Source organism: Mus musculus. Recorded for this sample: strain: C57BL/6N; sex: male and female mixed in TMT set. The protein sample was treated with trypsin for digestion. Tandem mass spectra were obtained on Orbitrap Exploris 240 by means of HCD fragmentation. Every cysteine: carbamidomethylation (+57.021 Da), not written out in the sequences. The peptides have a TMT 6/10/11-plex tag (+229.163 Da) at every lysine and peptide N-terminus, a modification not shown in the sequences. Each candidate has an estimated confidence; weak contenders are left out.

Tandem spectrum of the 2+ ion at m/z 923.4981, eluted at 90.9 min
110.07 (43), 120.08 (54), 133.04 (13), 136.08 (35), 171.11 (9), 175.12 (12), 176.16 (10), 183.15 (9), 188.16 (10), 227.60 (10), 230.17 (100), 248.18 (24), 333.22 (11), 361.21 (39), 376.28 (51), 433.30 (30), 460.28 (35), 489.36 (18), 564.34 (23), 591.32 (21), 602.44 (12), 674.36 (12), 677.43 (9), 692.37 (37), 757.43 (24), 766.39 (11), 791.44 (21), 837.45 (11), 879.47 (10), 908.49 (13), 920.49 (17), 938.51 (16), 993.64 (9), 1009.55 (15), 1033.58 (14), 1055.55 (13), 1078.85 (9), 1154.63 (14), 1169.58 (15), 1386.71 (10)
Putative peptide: MVMTVFACLMGK
ID confidence: 0.99
Not ruled out: -
Molecular formula: C76[13C]8H142N16[15N]2O19S4; Theoretical neutral mass: 1844.9791 Da; Precursor mass error: +1.4 ppm; Intensity explained: 68%; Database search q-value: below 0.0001
Labelled peaks:
110.07 43 n/a
120.08 54 imm(F)
133.04 13 imm(C(cam))
136.08 35 n/a
171.11 9 n/a
175.12 12 n/a
176.16 10 n/a
183.15 9 n/a
188.16 10 n/a
227.60 10 n/a
230.17 100 tag ion
248.18 24 n/a
333.22 11 a1
361.21 39 b1
376.28 51 y1
433.30 30 y2
460.28 35 b2
489.36 18 n/a
564.34 23 y3
591.32 21 b3
602.44 12 n/a
674.36 12 b4-H2O
677.43 9 y4
692.37 37 b4
757.43 24 n/a
766.39 11 n/a
791.44 21 b5
837.45 11 y5
879.47 10 n/a
908.49 13 y6
920.49 17 b6-H2O
938.51 16 b6
993.64 9 n/a
1009.55 15 b7
1033.58 14 n/a
1055.55 13 y7
1078.85 9 n/a
1154.63 14 y8
1169.58 15 b8
1386.71 10 y10
Probably co-isolated: TPTVEYICTQQNILFMLLK, charge 3, m/z 924.18; its peaks: y2 489.36, y3 602.44, b5 757.43, y6 993.64, b7 1033.58